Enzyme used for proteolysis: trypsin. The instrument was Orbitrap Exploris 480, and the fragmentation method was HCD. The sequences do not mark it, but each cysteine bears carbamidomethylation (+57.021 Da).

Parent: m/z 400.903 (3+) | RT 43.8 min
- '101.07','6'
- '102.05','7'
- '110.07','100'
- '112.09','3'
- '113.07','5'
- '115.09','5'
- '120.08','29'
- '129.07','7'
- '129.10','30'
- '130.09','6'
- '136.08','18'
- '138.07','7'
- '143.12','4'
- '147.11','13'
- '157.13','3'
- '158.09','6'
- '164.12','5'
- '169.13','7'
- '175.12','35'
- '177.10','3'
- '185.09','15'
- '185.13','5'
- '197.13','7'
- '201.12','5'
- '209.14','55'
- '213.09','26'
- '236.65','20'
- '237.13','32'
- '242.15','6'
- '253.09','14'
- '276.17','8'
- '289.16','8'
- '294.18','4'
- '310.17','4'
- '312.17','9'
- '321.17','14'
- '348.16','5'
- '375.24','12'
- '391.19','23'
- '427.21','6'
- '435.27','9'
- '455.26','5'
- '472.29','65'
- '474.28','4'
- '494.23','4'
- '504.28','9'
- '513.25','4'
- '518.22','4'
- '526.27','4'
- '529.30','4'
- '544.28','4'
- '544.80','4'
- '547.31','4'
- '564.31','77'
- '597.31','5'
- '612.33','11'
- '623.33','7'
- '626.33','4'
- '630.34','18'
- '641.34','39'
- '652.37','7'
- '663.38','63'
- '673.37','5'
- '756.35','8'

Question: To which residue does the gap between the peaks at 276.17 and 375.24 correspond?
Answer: The gap comes to 99.07. The residue that fits is valine (V), residue mass 99.07.

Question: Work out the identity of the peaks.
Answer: y1 at 175.12, y2 at 276.17, y3 at 375.24, y4 at 472.29, y4 2+ at 236.65, b5 at 529.30, b6 at 630.34, y1-NH3 at 158.09, y4-NH3 at 455.26, b6-H2O at 612.33, immonium E at 102.05, immonium R-NH3 at 112.09

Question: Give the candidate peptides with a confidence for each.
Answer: TGKIETVPVTR
Assignment confidence: 0.99

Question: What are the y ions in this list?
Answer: y1, y2, y3 and y4.

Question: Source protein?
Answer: Cyclic di-GMP-binding protein (celB, Q1MIR8, Rhizobium johnstonii), residues 755 to 765 (other genes whose proteins hold it: 6).

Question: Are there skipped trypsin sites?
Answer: 1 skipped, after K3.